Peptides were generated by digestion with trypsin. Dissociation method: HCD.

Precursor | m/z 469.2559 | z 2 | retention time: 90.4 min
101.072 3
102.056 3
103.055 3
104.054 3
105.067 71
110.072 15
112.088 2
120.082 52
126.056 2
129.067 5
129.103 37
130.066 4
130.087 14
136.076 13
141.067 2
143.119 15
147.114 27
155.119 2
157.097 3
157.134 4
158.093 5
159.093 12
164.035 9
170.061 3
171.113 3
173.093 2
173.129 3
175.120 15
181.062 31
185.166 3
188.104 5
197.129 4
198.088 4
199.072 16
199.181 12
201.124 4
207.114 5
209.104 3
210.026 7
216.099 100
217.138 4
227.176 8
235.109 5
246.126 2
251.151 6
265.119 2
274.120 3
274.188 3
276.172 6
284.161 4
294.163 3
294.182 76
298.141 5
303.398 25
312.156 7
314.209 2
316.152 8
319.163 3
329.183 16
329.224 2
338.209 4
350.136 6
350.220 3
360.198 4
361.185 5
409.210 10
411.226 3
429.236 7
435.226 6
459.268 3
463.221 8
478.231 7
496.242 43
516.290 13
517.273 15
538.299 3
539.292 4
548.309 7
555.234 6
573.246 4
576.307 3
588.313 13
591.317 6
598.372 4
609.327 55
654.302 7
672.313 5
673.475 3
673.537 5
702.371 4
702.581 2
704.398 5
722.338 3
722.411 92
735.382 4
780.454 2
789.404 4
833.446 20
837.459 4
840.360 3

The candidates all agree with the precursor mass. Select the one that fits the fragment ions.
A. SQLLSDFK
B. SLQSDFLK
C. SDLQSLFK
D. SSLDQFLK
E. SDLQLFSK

Result: A, SQLLSDFK. A count of matched b and y ions gives 8 for A, 4 for B, 3 for C, 1 for D and 2 for E.

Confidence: 99%
Assigned peaks: 147.114 = y1, 294.182 = y2, 409.210 = y3, 496.242 = y4, 609.327 = y5, 722.411 = y6, 216.099 = b2, 329.183 = b3, 129.103 = y1-H2O, 130.087 = y1-NH3, 276.172 = y2-H2O, 478.231 = y4-H2O, 591.317 = y5-H2O, 704.398 = y6-H2O, 833.446 = y7-NH3, 198.088 = b2-H2O, 199.072 = b2-NH3, 312.156 = b3-NH3, 188.104 = a2, 173.129 = int. LS-CO, 199.181 = int. LL-CO, 201.124 = int. LS, 227.176 = int. LL, 298.141 = int. LSD-H2O, 314.209 = int. LLS, 316.152 = int. LSD, 350.136 = int. SDF, 429.236 = int. LLSD, 463.221 = int. LSDF, 101.072 = Imm-Q, 120.082 = Imm-F